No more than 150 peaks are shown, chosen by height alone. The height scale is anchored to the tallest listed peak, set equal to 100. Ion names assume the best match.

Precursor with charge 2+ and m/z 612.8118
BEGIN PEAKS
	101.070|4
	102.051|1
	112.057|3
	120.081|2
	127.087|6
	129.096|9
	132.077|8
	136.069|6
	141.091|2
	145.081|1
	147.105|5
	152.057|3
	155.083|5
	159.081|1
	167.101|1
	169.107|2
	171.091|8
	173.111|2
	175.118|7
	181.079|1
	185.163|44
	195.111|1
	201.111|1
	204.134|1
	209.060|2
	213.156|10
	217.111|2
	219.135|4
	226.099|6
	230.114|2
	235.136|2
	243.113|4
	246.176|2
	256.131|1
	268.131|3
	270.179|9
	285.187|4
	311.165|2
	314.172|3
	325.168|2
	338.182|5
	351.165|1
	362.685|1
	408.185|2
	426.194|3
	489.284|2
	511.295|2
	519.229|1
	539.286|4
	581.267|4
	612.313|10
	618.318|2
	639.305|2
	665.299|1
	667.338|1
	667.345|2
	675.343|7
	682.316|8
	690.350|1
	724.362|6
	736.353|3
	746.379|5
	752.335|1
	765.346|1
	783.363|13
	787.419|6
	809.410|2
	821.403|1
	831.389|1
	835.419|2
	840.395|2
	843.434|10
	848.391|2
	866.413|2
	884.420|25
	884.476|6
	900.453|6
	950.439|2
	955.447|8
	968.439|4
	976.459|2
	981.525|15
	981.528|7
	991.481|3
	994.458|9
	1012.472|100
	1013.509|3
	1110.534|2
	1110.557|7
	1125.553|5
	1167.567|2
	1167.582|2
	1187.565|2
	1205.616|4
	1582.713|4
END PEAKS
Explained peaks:
- 175.118: y1 +R
- 338.182: y2 +Y
- 581.267: y4 +NE
- 682.316: y5 +T
- 783.363: y6 +T
- 955.447: y8 +AT
- 1012.472: y9 +G
- 1125.553: y10 +I
- 270.179: b3 +VIG
- 765.346: y6-H2O
- 994.458: y9-H2O
- 185.163: a2
- 230.114: int GAT
Possible peptides:
1. VIGATTTNEYR [0.99]
Calculated monoisotopic mass: 1223.6146 Da; Intensity explained: 42%; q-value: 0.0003; Neutral mass: 1223.609 Da

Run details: Cleavage enzyme: trypsin.